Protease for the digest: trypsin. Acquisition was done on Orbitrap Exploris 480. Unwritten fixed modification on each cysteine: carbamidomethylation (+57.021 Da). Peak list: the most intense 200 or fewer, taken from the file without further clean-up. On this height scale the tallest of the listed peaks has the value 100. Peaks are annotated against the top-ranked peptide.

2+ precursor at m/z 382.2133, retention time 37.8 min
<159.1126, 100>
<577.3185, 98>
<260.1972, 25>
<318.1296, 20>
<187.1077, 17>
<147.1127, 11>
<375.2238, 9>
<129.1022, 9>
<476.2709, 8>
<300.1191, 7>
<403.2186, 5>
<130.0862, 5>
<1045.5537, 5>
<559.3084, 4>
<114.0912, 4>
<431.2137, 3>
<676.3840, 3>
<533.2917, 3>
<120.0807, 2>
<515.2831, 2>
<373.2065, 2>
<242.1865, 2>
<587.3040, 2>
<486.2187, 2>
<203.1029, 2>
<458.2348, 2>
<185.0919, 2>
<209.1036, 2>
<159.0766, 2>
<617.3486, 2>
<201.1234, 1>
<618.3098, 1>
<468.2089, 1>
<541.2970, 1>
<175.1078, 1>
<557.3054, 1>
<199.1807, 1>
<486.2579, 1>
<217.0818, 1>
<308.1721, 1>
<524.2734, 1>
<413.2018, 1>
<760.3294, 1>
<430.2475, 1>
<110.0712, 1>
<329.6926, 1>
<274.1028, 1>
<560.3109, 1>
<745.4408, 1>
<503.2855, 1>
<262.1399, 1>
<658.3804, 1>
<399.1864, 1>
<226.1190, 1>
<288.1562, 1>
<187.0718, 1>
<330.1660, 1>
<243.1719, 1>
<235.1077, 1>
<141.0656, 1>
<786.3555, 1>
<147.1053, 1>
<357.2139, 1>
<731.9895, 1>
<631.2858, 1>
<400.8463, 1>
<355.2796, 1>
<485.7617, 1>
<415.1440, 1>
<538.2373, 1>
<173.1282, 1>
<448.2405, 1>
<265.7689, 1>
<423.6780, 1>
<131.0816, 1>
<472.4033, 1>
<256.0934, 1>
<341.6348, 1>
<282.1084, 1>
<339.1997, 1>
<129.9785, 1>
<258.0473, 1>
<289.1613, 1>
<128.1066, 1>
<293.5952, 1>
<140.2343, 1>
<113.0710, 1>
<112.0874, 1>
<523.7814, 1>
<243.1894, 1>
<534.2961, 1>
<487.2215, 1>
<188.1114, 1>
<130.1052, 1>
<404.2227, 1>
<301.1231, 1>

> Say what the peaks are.
- y1-H2O, 129.1022
- y1-NH3, 130.0862
- y1-H2O M+1, 130.1052
- y1, 147.1127
- a2, 159.1126
- internal VT-CO, 173.1282
- internal TT-CO, 175.1078
- internal TT-H2O, 185.0919
- b2, 187.1077
- b2 M+1, 188.1114
- internal VT, 201.1234
- internal TT, 203.1029
- internal TD, 217.0818
- y2-H2O, 242.1865
- y2-NH3, 243.1719
- y2-H2O M+1, 243.1894
- y2, 260.1972
- b3, 288.1562
- internal TTD-H2O, 300.1191
- internal TTD-H2O M+1, 301.1231
- internal TTD, 318.1296
- y6-H2O(2+), 329.6926
- internal TDL, 330.1660
- y3-H2O, 357.2139
- precursor-H2O(2+), 373.2065
- y3, 375.2238
- internal TTDL, 431.2137
- y4, 476.2709
- b5-H2O, 486.2187
- b5-H2O M+1, 487.2215
- y5-H2O, 559.3084
- y5-H2O M+1, 560.3109
- y5, 577.3185
- y6-H2O, 658.3804
- y6, 676.3840

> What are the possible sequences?
SVTTDLK 99%

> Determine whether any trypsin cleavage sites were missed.
No.